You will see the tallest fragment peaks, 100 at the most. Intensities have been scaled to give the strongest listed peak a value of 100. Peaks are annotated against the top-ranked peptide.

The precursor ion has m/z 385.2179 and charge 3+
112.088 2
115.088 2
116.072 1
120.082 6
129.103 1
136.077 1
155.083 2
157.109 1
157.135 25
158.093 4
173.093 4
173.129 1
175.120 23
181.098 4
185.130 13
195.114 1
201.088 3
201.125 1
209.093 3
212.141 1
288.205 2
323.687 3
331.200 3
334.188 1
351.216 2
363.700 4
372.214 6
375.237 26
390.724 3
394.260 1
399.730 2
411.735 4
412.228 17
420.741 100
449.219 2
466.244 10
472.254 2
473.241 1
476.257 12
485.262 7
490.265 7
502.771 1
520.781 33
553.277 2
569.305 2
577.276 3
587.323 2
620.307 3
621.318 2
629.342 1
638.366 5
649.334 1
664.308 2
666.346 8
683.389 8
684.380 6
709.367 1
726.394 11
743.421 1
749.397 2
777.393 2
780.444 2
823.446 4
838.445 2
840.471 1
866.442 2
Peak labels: {"112.088": "immonium R-NH3", "157.109": "y1-H2O", "157.135": "a2", "158.093": "y1-NH3", "173.093": "internal AE-CO", "173.129": "internal SL-CO", "175.120": "y1", "185.130": "b2", "195.114": "internal PP", "201.088": "internal AE", "201.125": "internal SL", "288.205": "y2", "323.687": "y5 2+", "351.216": "internal PPR", "363.700": "y6-NH3 2+", "372.214": "y6 2+", "375.237": "y3", "411.735": "y7-H2O 2+", "412.228": "y7-NH3 2+", "420.741": "y7 2+", "466.244": "internal PPRD", "472.254": "y4-H2O", "473.241": "y4-NH3", "476.257": "y8-H2O 2+", "485.262": "y8 2+", "490.265": "y4", "520.781": "y9 2+", "553.277": "internal PPRDS", "569.305": "internal PRDSL", "629.342": "y5-NH3", "726.394": "y6-NH3", "743.421": "y6", "823.446": "y7-NH3", "838.445": "a8", "840.471": "y7", "866.442": "b8"}
Plausible peptides: {"LAEPPRDSLR": "99%"}
Modified residues: none
Error: +5.8 ppm
Share of listed intensity explained: 81%
Backbone bonds with an ion: 9 of 9
Residues the ladder does not order: none

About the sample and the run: Organism of origin: Homo sapiens. The experiment used HCD for fragmentation.